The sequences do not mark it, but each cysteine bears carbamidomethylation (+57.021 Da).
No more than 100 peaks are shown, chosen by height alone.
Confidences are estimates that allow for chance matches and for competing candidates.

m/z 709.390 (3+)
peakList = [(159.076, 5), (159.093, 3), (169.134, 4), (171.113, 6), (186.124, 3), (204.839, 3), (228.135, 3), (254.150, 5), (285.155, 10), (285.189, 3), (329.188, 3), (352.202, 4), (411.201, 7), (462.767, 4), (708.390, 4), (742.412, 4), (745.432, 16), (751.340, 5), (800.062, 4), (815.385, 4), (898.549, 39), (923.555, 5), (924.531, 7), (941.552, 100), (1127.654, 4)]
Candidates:
- GLNVDSTGAAISVPVGK(+43.01)ATLGR, probability 0.40
- something unlisted, probability 0.60
Measured neutral mass: 2125.148 Da
Ions assigned: int TG (159.076), b2 (171.113), int LN (228.135), int PVG (254.150), b3 (285.155), y9-NH3^2+ (462.767), y7 (745.432), b9 (815.385), y9-NH3 (924.531), y9 (941.552), y11 (1127.654)

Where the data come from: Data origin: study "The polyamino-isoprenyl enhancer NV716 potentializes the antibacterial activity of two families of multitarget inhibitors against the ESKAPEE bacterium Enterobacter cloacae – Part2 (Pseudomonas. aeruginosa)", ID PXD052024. The sample comes from Pseudomonas aeruginosa BWHPSA046. The sample: strain: PAO1; material: total cell lysate; extract: streptavidin enrichment of desthiobiotin-clicked proteins. The digesting enzyme was trypsin. Run on Q Exactive Plus. Fragment peaks have been charge-reduced to 1+ wherever their charge could be determined.